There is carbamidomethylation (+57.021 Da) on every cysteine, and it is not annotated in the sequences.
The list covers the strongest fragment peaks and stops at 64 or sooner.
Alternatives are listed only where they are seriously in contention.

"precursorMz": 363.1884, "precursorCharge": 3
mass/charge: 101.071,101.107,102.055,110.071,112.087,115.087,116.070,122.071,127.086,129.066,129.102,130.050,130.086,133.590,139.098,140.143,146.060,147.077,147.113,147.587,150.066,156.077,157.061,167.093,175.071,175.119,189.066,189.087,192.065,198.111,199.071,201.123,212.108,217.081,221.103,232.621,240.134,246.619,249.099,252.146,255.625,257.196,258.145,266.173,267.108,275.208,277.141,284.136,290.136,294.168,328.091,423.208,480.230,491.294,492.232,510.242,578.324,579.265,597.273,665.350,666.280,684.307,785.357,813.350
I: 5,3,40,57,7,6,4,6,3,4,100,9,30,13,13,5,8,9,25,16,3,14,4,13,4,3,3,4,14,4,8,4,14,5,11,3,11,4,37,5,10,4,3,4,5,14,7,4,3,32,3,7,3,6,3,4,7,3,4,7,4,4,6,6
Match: RHESSSEKK (99%)
Modified residues: none
Calculated monoisotopic mass: 1086.5418 Da
Precursor mass error: +1.5 ppm
Bond coverage: 7 of 8
Measured neutral mass: 1086.543 Da
Annotated peaks:
101.107 imm. K
102.055 imm. E
110.071 imm. H
112.087 imm. R-NH3
129.102 y1-H2O
130.086 y1-NH3
147.113 y1
147.587 b2 2+
212.108 b3 2+
246.619 b4-H2O 2+
255.625 b4 2+
257.196 y2-H2O
266.173 a2
275.208 y2
277.141 b2-NH3
290.136 b5-H2O 2+
294.168 b2
423.208 b3
492.232 b4-H2O
510.242 b4
579.265 b5-H2O
597.273 b5
665.350 y6
684.307 b6
785.357 a7
813.350 b7

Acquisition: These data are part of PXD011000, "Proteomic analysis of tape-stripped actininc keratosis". Material from Homo sapiens was analysed. The sample: material: skin stratum corneum (tape strip); clinical group: normal skin. Protease used: trypsin. Precursors were fragmented using HCD; instrument: Q Exactive.